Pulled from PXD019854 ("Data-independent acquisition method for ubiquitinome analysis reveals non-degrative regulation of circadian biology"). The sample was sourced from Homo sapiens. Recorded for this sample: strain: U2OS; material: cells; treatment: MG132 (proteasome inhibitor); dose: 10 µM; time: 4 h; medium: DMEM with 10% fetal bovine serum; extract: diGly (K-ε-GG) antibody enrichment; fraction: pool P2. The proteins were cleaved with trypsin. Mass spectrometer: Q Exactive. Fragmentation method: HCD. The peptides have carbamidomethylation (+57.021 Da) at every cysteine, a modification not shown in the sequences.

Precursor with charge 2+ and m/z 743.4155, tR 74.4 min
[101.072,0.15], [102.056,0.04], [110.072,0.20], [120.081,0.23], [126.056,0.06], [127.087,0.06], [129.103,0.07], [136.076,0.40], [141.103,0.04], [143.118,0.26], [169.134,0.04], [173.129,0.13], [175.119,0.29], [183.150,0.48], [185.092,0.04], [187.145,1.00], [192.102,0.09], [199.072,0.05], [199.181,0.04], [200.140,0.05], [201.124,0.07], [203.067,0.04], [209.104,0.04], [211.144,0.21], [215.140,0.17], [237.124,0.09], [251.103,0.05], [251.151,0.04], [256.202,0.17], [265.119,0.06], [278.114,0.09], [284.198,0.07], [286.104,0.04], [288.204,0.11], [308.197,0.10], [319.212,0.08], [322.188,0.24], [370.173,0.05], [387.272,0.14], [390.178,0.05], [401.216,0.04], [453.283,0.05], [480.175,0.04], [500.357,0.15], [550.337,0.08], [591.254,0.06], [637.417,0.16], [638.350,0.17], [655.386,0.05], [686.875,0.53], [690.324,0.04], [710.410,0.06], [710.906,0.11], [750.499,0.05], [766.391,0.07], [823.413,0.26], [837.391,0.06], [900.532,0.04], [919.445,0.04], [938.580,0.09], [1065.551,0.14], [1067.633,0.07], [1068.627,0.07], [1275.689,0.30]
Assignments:
mz,ion
175.119,y1 +R
322.188,y2 +F
766.391,y6
823.413,y7 +G
1065.551,y8 +K[GG]
1275.689,y10 +PI
638.350,y10^2
686.875,y11^2 +P
211.144,b2 +LP
308.197,b3 +P
183.150,a2
453.283,int PIK[GG]
550.337,int PPIK[GG]
102.056,immonium E
120.081,immonium F
Interpretation: LPPIK[GG]GPFAEFR [99%]
Mods: a diglycine remnant of ubiquitin on K5
Elemental formula: C71H108N18O17
Error: +1.7 ppm
Intensity explained: 38%
Cleavages seen: 8 of 11
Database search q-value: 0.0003
Stretches of unproven order: P7-E10